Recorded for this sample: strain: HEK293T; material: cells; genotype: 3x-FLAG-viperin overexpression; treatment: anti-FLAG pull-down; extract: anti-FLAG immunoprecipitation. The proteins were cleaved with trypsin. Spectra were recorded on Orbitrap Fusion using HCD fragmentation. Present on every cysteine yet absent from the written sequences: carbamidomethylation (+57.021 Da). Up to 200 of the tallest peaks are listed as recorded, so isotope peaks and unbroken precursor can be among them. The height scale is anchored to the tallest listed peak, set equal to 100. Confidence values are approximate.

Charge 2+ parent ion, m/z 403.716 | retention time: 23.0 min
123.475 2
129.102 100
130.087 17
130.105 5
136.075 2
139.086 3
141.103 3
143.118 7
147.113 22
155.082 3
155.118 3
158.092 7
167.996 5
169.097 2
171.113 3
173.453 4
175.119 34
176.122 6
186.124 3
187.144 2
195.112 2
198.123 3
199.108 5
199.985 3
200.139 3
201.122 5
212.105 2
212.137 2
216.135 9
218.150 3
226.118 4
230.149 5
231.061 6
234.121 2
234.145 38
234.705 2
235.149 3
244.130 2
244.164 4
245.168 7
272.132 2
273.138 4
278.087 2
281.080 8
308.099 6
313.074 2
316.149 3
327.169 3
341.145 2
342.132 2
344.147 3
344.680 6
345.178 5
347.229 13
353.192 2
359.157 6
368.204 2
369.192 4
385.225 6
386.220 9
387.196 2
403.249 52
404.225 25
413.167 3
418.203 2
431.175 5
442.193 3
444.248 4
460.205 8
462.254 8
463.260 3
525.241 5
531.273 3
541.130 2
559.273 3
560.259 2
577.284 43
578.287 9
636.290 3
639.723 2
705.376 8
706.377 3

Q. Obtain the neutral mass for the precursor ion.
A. 805.417 Da, from (m/z − 1.00728) × 2.

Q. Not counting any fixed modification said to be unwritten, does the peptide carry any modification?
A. Nope.

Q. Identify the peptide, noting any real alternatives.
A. {"TKDDISK": "very high, 99%"}

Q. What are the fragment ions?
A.
129.102 → y1-H2O
130.087 → y1-NH3
130.105 → y1-H2O isotope
147.113 → y1
212.137 → b2-H2O
216.135 → y2-H2O
230.149 → b2
234.145 → y2
235.149 → y2 isotope
316.149 → internal-DIS
327.169 → b3-H2O
344.147 → internal-DDI
344.680 → y6-NH3²⁺
345.178 → y6-NH3²⁺ isotope
347.229 → y3
353.192 → y6²⁺
359.157 → internal-KDD
431.175 → internal-DDIS
442.193 → b4-H2O
444.248 → y4-H2O
460.205 → b4
462.254 → y4
463.260 → y4 isotope
559.273 → y5-H2O
560.259 → y5-NH3
577.284 → y5
578.287 → y5 isotope
705.376 → y6
706.377 → y6 isotope

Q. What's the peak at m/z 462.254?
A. The ion at m/z 462.254 is y4, corresponding to the last 4 residues (DISK), charge 1+.